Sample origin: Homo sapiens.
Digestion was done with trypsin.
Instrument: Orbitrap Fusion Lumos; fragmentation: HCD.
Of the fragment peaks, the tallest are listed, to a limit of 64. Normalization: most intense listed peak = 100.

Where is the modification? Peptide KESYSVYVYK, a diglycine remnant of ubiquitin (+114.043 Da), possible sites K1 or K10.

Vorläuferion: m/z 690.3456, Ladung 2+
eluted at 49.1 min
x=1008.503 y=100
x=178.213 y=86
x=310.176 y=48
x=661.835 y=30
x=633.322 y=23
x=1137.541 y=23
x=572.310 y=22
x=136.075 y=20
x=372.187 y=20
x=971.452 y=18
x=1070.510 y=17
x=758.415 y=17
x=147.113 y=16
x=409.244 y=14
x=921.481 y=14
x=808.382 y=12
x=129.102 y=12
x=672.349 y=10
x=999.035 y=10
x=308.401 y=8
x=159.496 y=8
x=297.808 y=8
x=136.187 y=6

K1 bears the modification, and the peptide is K[+114.0429]ESYSVYVYK. Evidence: y2 at 310.176, y8 at 1008.503 and y9 at 1137.541. Fits K1. Does not fit K10.

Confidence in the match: secure
Labelled peaks: y1 +K at 147.113 | y2 +Y at 310.176 | y3 +V at 409.244 | y4 +Y at 572.310 | y6 +SV at 758.415 | y7 +Y at 921.481 | y8 +S at 1008.503 | y9 +E at 1137.541 | b2 +K[+114.0429]E at 372.187 | b6 at 808.382 | b7 +Y at 971.452 | b8 +V at 1070.510 | y1-18 at 129.102 | Imm-Y at 136.075